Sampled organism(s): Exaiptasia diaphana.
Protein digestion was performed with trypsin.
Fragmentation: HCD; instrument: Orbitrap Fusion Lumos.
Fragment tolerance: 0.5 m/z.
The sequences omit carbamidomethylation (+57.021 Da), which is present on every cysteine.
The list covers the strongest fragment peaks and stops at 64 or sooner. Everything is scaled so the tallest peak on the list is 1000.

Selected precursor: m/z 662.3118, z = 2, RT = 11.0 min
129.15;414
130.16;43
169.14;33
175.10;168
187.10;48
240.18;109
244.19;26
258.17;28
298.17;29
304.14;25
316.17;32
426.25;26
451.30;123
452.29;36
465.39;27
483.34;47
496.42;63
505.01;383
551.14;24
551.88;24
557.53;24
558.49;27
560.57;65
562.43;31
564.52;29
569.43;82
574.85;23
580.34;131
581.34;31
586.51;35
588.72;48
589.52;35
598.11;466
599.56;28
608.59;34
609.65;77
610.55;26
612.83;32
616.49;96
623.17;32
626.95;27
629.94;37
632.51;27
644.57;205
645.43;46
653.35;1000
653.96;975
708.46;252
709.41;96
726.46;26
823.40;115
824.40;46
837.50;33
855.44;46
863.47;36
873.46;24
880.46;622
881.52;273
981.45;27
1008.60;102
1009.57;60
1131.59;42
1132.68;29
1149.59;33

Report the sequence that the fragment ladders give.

Precursor at m/z 662.3118 and 2+, hence neutral mass 1322.609 Da.

y series, read from the C-terminus, beginning at water plus a proton (19.018):
y1 175.10: +156.08 = R
y2 304.14: +129.04 = E
y3 451.30: +147.16 = F
y4 580.34: +129.04 = E
y5 708.46: +128.12 = K/Q
y6 823.40: +114.94 = D
y7 880.46: +57.06 = G
y8 1008.60: +128.14 = K/Q
Step from the final y ion to the whole peptide (MH+): 315.02 = a gap consistent with E + W

b series, reading in from the N-terminus, initial value a proton (1.007):
b 187.10: +186.09 = a gap consistent with W, or A + D, or E + G, or S + V
b 316.17: +129.07 = E
b 616.49: +300.32 = a gap consistent with H + Y, or N + W
b 873.46: +256.97 = a gap consistent with A + W, or C(+57.02) + P, or E + K/Q, or R + T
b 1149.59: +276.13 = a gap consistent with E + F, or E + M(+15.99), or L/I + Y
Beyond the last b ion, up to the whole peptide (MH+, less water): 156.02 = R

These steps get as far as [gap 186.09]E(K/Q)GD(K/Q)EFER, leaving the gaps open.

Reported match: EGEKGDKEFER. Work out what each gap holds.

186.09: EG, 186.064 by calculation
The whole peptide comes to 1322.610 Da, against 1322.609 measured.

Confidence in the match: high, 99%
Annotation: 169.14 is b2-18 | 175.10 is y1 | 187.10 is b2 | 298.17 is b3-18 | 304.14 is y2 | 316.17 is b3 | 426.25 is b4-18 | 451.30 is y3 | 452.29 is y3 M+1 | 483.34 is b5-18 | 505.01 is y8^2+ | 569.43 is y9^2+ | 580.34 is y4 | 581.34 is y4 M+1 | 598.11 is y10^2+ | 616.49 is b6 | 653.35 is parent-18^2+ | 708.46 is y5 | 709.41 is y5 M+1 | 726.46 is b7-18 | 823.40 is y6 | 824.40 is y6 M+1 | 855.44 is b8-18 | 863.47 is y7-17 | 873.46 is b8 | 880.46 is y7 | 881.52 is y7 M+1 | 1008.60 is y8 | 1009.57 is y8 M+1 | 1131.59 is b10-18 | 1149.59 is b10